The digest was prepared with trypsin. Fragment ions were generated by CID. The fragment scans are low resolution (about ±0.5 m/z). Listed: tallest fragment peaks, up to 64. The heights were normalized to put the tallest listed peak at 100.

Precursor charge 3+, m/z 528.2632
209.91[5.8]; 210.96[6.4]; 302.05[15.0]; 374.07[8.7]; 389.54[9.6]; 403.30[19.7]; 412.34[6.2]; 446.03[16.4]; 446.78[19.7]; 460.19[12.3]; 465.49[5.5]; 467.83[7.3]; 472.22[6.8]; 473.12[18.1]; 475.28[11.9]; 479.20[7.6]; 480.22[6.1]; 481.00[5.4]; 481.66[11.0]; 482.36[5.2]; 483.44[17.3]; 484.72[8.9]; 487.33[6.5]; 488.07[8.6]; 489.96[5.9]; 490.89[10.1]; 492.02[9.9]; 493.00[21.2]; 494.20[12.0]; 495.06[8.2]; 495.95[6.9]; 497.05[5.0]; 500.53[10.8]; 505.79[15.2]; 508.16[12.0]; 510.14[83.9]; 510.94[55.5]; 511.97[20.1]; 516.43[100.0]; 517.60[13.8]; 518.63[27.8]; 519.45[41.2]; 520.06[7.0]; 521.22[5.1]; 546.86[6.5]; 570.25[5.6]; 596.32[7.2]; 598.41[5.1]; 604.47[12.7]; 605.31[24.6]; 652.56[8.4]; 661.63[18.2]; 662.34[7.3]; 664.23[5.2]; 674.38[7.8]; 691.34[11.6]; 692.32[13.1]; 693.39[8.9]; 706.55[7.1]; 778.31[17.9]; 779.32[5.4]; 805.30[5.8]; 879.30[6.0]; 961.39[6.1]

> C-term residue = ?
K = lysine.

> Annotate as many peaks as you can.
y3 (374.07) | y7^2 (389.54) | b7^2 (403.30) | y4 (473.12) | b11-18^2 (596.32) | y5 (604.47) | b11^2 (605.31) | y6 (691.34) | b6 (692.32) | y7 (778.31) | y7+i (779.32) | b7 (805.30) | b9-18 (961.39)

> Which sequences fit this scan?
  QFSAEEISSMVLNK	99%

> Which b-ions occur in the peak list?
b6, b7 and b11.

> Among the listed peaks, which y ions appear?
y3, y4, y5, y6 and y7.